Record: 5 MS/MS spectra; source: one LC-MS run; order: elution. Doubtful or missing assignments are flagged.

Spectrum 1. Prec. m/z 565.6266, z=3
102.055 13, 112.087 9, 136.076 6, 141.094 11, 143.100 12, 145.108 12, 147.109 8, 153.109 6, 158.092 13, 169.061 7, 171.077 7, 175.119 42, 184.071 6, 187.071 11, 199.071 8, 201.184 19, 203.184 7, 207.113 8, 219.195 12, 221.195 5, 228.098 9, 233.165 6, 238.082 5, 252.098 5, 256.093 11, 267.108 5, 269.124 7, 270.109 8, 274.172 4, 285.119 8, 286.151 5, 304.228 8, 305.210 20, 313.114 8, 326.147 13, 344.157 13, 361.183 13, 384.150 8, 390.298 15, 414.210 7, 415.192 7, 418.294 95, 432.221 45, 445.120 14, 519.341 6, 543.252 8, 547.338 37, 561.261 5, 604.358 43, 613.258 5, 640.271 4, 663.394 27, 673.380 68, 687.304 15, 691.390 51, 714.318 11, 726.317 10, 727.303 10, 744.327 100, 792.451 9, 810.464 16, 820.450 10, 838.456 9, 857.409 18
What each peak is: 175.119 -> y1 | 361.183 -> y3 | 432.221 -> y4 | 561.261 -> y5 | 687.304 -> y7 | 344.157 -> y7 2+ | 744.327 -> y8 | 857.409 -> y9 | 418.294 -> b1 | 547.338 -> b2 | 604.358 -> b3 | 691.390 -> b4 | 838.456 -> b5 | 158.092 -> y1-NH3 | 286.151 -> y2-H2O | 414.210 -> y4-H2O | 415.192 -> y4-NH3 | 543.252 -> y5-H2O | 613.258 -> y6-NH3 | 726.317 -> y8-H2O | 727.303 -> y8-NH3 | 673.380 -> b4-H2O | 820.450 -> b5-H2O | 390.298 -> a1 | 519.341 -> a2 | 663.394 -> a4 | 810.464 -> a5 | 169.061 -> int(EG-H2O) | 171.077 -> int(S[-18.0106]E-CO) | 184.071 -> int(GGS[-18.0106]) | 187.071 -> int(EG) | 199.071 -> int(S[-18.0106]E) | 238.082 -> int(GS[-18.0106]E-H2O) | 252.098 -> int(S[-18.0106]EA-H2O) | 256.093 -> int(GS[-18.0106]E) | 270.109 -> int(S[-18.0106]EA) | 313.114 -> int(GGS[-18.0106]E) | 102.055 -> E immonium | 112.087 -> R-NH3 immonium | 305.210 -> cleaved tag
Putative peptide: [+304.2054]-LEGSFLGGS[-18.0106]EAGER
Probability correct: 0.75
Alternatives: [+304.2054]-LEGSFLGGSE[-18.0106]AGER (0.10)
These differ only in where the modification sits.
Neutral mass: 1693.858 Da

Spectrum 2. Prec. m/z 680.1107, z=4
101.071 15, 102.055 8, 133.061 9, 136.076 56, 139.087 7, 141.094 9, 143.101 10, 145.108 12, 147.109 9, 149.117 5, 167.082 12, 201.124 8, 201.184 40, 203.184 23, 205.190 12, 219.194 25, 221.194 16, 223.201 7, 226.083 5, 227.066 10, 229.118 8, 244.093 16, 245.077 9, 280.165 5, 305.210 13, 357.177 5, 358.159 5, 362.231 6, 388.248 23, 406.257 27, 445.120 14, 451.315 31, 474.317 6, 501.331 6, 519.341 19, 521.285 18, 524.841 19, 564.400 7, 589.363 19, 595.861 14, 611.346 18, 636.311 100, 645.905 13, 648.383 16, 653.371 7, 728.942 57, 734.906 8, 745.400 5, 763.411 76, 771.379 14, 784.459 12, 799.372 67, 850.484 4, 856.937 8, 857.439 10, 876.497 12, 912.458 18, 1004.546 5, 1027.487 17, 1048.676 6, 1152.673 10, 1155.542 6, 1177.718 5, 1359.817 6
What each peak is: 451.315 -> y1 | 611.346 -> y2 | 595.861 -> y4 2+ | 653.371 -> y5 2+ | 734.906 -> y6 2+ | 856.937 -> y8 2+ | 406.257 -> b1 | 519.341 -> b2 | 648.383 -> b3 | 763.411 -> b4 | 876.497 -> b5 | 1004.546 -> b6 | 912.458 -> y9-NH3 2+ | 501.331 -> b2-H2O | 745.400 -> b4-H2O | 357.177 -> int(DLQ) | 358.159 -> int(LED) | 101.071 -> Q immonium | 102.055 -> E immonium | 136.076 -> Y immonium | 305.210 -> cleaved tag | 857.439 -> y8 2+ 13C
Putative peptide: [+304.2054]-TLEDLQDEYDFK[+304.2054]C[+57.0215]K[+304.2054] via the M+1 peak
Probability correct: 0.99
Chemical formula: C99[13C]21H190N27[15N]3O38S
Cleavages seen: 11 of 13
Neutral mass: 2716.414 Da (M+1 peak)

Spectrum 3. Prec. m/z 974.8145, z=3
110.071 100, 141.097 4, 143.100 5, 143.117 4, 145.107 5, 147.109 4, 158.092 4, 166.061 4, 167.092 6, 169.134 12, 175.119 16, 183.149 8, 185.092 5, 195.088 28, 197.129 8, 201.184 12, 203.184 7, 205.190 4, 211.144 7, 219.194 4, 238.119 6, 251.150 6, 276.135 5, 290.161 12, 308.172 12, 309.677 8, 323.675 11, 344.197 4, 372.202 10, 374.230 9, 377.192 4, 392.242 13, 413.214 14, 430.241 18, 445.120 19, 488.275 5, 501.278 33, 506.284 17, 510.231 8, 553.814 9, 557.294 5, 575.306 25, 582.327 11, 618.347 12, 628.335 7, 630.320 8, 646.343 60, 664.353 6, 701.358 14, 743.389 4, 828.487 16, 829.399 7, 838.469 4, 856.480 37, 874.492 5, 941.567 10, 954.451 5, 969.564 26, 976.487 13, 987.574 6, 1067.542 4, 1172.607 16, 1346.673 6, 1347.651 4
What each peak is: 175.119 -> y1 | 430.241 -> y4 | 501.278 -> y5 | 630.320 -> y6 | 701.358 -> y7 | 976.487 -> y9 | 1172.607 -> y11 | 1346.673 -> y13 | 392.242 -> b1 | 506.284 -> b2 | 954.451 -> b6 | 1067.542 -> b7 | 158.092 -> y1-NH3 | 413.214 -> y4-NH3 | 488.275 -> b2-H2O | 575.306 -> b3-H3PO4 | 646.343 -> b4-H3PO4 | 743.389 -> b5-H3PO4 | 856.480 -> b6-H3PO4 | 969.564 -> b7-H3PO4 | 553.814 -> b8-H3PO4 2+ | 582.327 -> b9-H3PO4 2+ | 167.092 -> int(HG-CO) | 169.134 -> int(PV-CO) | 183.149 -> int(PL-CO) | 185.092 -> int(SP) | 195.088 -> int(HG) | 197.129 -> int(PV) | 211.144 -> int(PL) | 251.150 -> int(IH) | 276.135 -> int(FQ) | 308.172 -> int(IHG) | 344.197 -> int(PVF) | 110.071 -> H immonium
Putative peptide: [+304.2054]-SNS[+79.9663]APLIHGLSDSSPVFQAEAPSAR
Probability correct: 0.95
Chemical formula: C116[13C]7H197N35[15N]O44P
Precursor mass error: -0.4 ppm
Cleavages seen: 12 of 24
Neutral mass: 2921.422 Da

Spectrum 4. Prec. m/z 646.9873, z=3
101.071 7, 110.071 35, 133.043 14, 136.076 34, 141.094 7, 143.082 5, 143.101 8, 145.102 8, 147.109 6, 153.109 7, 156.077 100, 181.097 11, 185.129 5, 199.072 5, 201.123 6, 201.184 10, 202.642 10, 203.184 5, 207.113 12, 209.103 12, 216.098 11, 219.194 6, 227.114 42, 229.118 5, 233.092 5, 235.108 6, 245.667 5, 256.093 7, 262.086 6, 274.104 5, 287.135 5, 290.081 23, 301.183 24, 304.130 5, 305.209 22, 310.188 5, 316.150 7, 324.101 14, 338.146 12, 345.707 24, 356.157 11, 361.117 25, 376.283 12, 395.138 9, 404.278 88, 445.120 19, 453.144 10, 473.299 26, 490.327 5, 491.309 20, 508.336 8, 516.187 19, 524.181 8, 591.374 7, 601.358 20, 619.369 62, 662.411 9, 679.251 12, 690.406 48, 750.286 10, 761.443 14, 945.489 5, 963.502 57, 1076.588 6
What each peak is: 156.077 -> y1 | 227.114 -> y2 | 356.157 -> y3 | 516.187 -> y4 | 679.251 -> y5 | 750.286 -> y6 | 404.278 -> b1 | 491.309 -> b2 | 619.369 -> b3 | 690.406 -> b4 | 761.443 -> b5 | 963.502 -> b7 | 1076.588 -> b8 | 209.103 -> y2-H2O | 338.146 -> y3-H2O | 473.299 -> b2-H2O | 601.358 -> b3-H2O | 945.489 -> b7-H2O | 376.283 -> a1 | 591.374 -> a3 | 662.411 -> a4 | 143.082 -> int(AA) | 185.129 -> int(LA) | 201.123 -> int(DL-CO) | 207.113 -> int(AY-CO) | 216.098 -> int(SQ) | 229.118 -> int(DL) | 235.108 -> int(AY) | 256.093 -> int(ASD-H2O) | 262.086 -> int(C[+57.0215]E-CO) | 274.104 -> int(ASD) | 287.135 -> int(SQA) | 290.081 -> int(C[+57.0215]E) | 316.150 -> int(SDL) | 324.101 -> int(YC[+57.0215]) | 361.117 -> int(C[+57.0215]EA) | 395.138 -> int(AYC[+57.0215]) | 453.144 -> int(YC[+57.0215]E) | 524.181 -> int(AYC[+57.0215]E) | 101.071 -> Q immonium | 110.071 -> H immonium | 133.043 -> C(cam) immonium | 136.076 -> Y immonium | 305.209 -> cleaved tag
Putative peptide: [+304.2054]-VSQAASDLLAYC[+57.0215]EAH
Probability correct: 0.99
Chemical formula: C76[13C]7H131N22[15N]O28S
Precursor mass error: -3.0 ppm
Cleavages seen: 13 of 14
Neutral mass: 1937.940 Da
Specificity: one end was not made by the enzyme

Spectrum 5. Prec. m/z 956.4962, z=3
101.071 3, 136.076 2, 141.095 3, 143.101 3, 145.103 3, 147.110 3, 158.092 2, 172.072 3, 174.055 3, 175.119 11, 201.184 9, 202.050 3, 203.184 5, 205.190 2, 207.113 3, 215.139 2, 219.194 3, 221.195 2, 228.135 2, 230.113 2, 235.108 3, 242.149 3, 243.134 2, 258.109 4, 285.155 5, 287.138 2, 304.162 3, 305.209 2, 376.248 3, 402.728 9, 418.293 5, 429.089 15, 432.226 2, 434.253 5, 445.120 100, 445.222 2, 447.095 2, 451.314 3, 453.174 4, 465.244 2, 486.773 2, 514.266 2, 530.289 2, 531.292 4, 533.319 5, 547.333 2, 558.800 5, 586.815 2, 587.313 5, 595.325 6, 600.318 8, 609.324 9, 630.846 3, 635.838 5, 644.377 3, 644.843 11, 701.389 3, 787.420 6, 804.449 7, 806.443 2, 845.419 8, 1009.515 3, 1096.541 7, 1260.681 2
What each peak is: 175.119 -> y1 | 304.162 -> y2 | 531.292 -> y4 | 644.377 -> y5 | 1009.515 -> y7 | 1096.541 -> y8 | 418.293 -> b1 | 533.319 -> b2 | 804.449 -> b4 | 402.728 -> b4 2+ | 486.773 -> b6 2+ | 530.289 -> b7 2+ | 558.800 -> b8 2+ | 609.324 -> b9 2+ | 644.843 -> b10 2+ | 701.389 -> b11 2+ | 158.092 -> y1-NH3 | 287.138 -> y2-NH3 | 514.266 -> y4-NH3 | 845.419 -> y6-NH3 | 787.420 -> b4-NH3 | 600.318 -> b9-H2O 2+ | 635.838 -> b10-H2O 2+ | 230.113 -> int(GTA) | 453.174 -> int(SFW[+31.9898]) | 101.071 -> Q immonium | 305.209 -> cleaved tag
Putative peptide: [+304.2054]-LDRDPASGTALQEISFW[+31.9898]LNLER
Probability correct: 0.90
Chemical formula: C119[13C]7H199N34[15N]O41
Precursor mass error: -3.5 ppm
Cleavages seen: 15 of 21
Neutral mass: 2866.467 Da

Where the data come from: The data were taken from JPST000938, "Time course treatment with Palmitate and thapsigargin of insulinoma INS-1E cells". Source organism: Rattus rattus. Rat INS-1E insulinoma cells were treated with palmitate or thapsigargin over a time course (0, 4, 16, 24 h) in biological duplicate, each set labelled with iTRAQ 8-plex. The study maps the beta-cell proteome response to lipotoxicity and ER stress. Sample details: material: INS-1E insulinoma cells; strain: INS-1E. Digestion: trypsin. Instrument used: LTQ Orbitrap Velos. Fragmentation used: HCD.